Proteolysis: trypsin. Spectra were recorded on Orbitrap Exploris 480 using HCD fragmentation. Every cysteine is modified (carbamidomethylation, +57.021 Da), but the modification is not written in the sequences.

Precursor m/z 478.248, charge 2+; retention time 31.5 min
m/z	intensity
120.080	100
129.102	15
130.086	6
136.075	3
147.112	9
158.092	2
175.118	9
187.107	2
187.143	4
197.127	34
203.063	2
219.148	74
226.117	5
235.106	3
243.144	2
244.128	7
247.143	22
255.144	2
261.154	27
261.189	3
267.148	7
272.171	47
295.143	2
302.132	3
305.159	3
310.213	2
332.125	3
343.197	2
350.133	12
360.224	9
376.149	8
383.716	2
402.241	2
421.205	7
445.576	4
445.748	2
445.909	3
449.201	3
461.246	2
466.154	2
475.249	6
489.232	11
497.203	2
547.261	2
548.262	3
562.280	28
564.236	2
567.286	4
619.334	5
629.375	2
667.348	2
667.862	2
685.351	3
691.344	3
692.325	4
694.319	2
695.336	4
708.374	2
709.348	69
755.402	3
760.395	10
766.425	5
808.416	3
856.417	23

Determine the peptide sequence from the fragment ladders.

The precursor at m/z 478.248 with charge 2+ has a neutral mass of 954.481 Da.

y series read C-terminus first; origin at water plus a proton (19.018):
y1 147.112: +128.094 = K
y2 261.154: +114.042 = N
y3 360.224: +99.070 = V
y4 475.249: +115.025 = D
y5 562.280: +87.031 = S
y6 709.348: +147.068 = F
y7 856.417: +147.069 = F
The gap from the last y ion to the whole peptide (MH+) is 99.07, which corresponds to V

The b series goes from the N-terminus, and its starting value is a proton (1.007):
b2 247.143: +246.136 = possibly F + V (order not shown)
b 695.336: +448.193 = residues left unassigned
End of the b ladder to MH+ - H2O: 242.14 = possibly E + L/I, or K + N (order not shown)

VFFSDVNK is the matched peptide, and its calculated mass is 954.481 Da.

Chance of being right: 0.99
Fragment ions:
mz,ion
120.08,immonium F
219.15,a2
709.35,y6
562.28,y5
261.15,y2
856.42,y7
247.14,b2
129.10,y1-H2O
350.13,internal FSD
147.11,y1
360.22,y3
267.15,internal FF-CO
244.13,y2-NH3
475.25,y4
130.09,y1-NH3
692.33,y6-NH3
695.34,b6
691.34,y6-H2O
449.20,internal FSDV
235.11,internal FS
302.13,internal SDV
332.13,internal FSD-H2O
295.14,internal FF
343.20,y3-NH3
497.20,internal FFSD
243.14,y2-H2O